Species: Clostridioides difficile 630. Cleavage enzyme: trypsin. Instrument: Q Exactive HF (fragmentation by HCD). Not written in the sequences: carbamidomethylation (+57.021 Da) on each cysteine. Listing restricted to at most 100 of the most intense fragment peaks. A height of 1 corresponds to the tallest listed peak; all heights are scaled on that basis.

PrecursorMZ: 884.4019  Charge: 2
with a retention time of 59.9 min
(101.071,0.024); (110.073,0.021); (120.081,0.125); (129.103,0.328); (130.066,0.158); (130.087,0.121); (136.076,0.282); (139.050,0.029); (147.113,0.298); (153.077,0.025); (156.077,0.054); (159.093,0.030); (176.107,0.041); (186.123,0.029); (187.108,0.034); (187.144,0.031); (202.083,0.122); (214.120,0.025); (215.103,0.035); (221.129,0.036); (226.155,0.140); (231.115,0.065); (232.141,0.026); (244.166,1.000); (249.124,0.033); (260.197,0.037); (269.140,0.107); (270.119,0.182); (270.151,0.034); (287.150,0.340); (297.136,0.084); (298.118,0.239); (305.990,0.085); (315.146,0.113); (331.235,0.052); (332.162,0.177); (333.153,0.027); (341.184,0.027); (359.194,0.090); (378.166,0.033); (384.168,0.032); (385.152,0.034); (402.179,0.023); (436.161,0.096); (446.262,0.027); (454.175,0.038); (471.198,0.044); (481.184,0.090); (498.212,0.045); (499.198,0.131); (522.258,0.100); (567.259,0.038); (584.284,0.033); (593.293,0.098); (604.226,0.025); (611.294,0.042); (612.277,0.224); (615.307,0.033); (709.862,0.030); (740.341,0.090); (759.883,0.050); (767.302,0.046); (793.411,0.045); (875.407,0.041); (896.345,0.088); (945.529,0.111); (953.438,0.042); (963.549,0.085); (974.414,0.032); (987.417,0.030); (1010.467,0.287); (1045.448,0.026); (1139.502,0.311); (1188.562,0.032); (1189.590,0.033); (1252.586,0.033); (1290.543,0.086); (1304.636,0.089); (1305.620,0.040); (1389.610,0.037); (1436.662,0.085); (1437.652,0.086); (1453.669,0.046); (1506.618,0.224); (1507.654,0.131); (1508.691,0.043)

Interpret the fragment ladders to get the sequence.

Given a precursor m/z of 884.4019 and a charge of 2+, the neutral mass equals 1766.789 Da.

Series: y; read from: C-terminus; start: water plus a proton (19.018):
y1 147.113: +128.095 = K
y2 244.166: +97.053 = P
y3 359.194: +115.028 = D
y4 522.258: +163.064 = Y
y5 593.293: +71.035 = A
y7 793.411: +200.118 = possibly L/I + S, or T + V
y8 953.438: +160.027 = C(+57.02)
y9 1010.467: +57.029 = G
y10 1139.502: +129.035 = E
y11 1252.586: +113.084 = L/I
y13 1453.669: +201.083 = possibly N + S
Subtracting the last y ion from MH+: 314.13 = possibly Q + W

For the b series, read from the N-terminus and start from a proton (1.007):
b2 315.146: +314.139 = possibly Q + W
b3 402.179: +87.033 = S

b 402.179 plus y 1252.586 differs from the neutral mass plus two protons by 114.04 = N

So far the sequence reads <314.139>SNLEGC<200.118>AYDPK, with masses in place of the unread parts. I and L are not distinguished.

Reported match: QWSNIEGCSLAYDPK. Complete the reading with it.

314.139 Da is QW, whose residues add up to 314.138.
200.118 Da is SL, whose residues add up to 200.116.
The peptide's calculated mass is 1766.793 Da.

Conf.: 99%
Assigned peaks: 244.166 (y2); 287.150 (a2); 129.103 (y1-H2O); 1139.502 (y10); 147.113 (y1); 1010.467 (y9); 136.076 (imm Y); 298.118 (b2-NH3); 1506.618 (b13-H2O); 612.277 (b5-NH3); 226.155 (y2-H2O); 499.198 (b4-NH3); 202.083 (SN internal); 130.087 (y1-NH3); 315.146 (b2); 522.258 (y4); 593.293 (y5); 359.194 (y3); 740.341 (b6-H2O); 297.136 (b2-H2O); 1453.669 (y13); 793.411 (y7); 498.212 (b4-H2O); 953.438 (y8); 611.294 (b5-H2O); 875.407 (precursor-H2O++); 385.152 (b3-NH3); 1252.586 (y11); 384.168 (b3-H2O); 159.093 (imm W); 341.184 (y3-H2O); 101.071 (a1); 402.179 (b3)